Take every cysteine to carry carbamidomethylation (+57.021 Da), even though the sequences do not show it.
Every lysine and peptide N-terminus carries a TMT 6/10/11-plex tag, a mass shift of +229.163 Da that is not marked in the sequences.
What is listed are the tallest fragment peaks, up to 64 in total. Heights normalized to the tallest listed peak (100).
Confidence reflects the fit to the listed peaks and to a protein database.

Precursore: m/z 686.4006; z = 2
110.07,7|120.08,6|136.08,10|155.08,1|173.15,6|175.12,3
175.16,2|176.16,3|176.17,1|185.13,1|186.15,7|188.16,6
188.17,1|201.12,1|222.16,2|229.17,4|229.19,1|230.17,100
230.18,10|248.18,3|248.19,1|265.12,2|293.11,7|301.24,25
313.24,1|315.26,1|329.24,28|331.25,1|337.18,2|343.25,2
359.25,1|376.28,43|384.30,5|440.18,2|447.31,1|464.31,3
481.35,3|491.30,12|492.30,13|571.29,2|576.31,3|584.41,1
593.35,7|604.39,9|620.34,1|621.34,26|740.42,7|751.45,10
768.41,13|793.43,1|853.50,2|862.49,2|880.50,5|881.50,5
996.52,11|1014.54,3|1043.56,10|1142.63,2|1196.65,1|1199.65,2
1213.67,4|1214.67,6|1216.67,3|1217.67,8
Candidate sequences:
1. VYEFLDK 99%
PTMs: only the fixed ones | Elemental formula: C60[13C]8H104N10[15N]2O17 | Theoretical neutral mass: 1370.7851 Da | Mass error: +1.1 ppm | Matched intensity: 76% | Bonds covered: 6 of 6 | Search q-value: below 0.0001 | Species: Homo sapiens | Precursor neutral mass: 1370.787 Da | Order taken from the database: none
Identified fragments: 120.08 imm F, 136.08 imm Y, 230.17 whole tag, 265.12 int(YE-CO), 293.11 int(YE), 301.24 a1, 329.24 b1, 359.25 y1-NH3, 376.28 y1, 440.18 int(YEF), 464.31 a2, 491.30 y2, 492.30 b2, 593.35 a3, 604.39 y3, 621.34 b3, 740.42 a4, 751.45 y4, 768.41 b4, 853.50 a5, 862.49 y5-H2O, 880.50 y5, 881.50 b5, 996.52 b6, 1043.56 y6

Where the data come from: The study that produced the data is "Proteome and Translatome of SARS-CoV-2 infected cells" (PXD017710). Source organism: Homo sapiens. Sample conditions: run type: fraction series; material: cells; fraction: 4. Cleaved with trypsin. Spectra from Q Exactive HF, fragmentation method HCD.